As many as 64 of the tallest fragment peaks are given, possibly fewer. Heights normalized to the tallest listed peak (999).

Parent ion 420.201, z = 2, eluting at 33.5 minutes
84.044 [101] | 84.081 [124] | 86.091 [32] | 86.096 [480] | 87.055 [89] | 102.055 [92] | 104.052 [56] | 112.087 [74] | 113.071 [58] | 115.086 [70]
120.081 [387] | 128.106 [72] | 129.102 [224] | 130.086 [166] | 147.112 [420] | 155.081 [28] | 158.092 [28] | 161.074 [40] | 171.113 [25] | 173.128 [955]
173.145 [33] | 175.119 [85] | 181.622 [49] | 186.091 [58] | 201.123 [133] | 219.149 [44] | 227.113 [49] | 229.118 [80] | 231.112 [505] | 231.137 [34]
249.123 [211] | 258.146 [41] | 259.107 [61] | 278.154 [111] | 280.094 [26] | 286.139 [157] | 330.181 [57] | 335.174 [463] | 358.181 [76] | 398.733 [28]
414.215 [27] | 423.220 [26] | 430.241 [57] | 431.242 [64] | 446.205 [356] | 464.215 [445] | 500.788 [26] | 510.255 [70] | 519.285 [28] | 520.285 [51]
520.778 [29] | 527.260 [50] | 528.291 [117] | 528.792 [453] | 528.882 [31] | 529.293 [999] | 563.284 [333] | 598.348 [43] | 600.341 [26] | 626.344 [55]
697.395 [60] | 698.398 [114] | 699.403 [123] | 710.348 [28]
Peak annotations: 147.112 -> y1 +K, 278.154 -> y2 +M, 335.174 -> y3 +G, 464.215 -> y4 +E, 563.284 -> y5 +V, 710.348 -> y6 +F, 129.102 -> y1-H2O, 130.086 -> y1-NH3, 446.205 -> y4-H2O, 259.107 -> b2-H2O, 102.055 -> a1, 249.123 -> a2, 286.139 -> int. VEG, 84.044 -> Imm-E-H2O, 84.081 -> Imm-K-NH3, 104.052 -> Imm-M, 120.081 -> Imm-F
Shortlist:
* EFVEGMK (0.99)
PTMs: none; Formula: C37H58N8O12S; Calculated monoisotopic mass: 838.3895 Da; Bond coverage: 6 of 6; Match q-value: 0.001; Cleavage: one end was not made by the enzyme; Stretches of unproven order: none

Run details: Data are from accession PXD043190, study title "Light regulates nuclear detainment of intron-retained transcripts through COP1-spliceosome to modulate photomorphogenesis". The sample analysed here came from Arabidopsis thaliana. Sample details: genotype: DCS2 overexpression (YFP tag); treatment: immunoprecipitation bait DCS2 (YFP tag). Enzyme used for proteolysis: trypsin. The peptide ions were fragmented by HCD; the mass spectrometer was Orbitrap Fusion.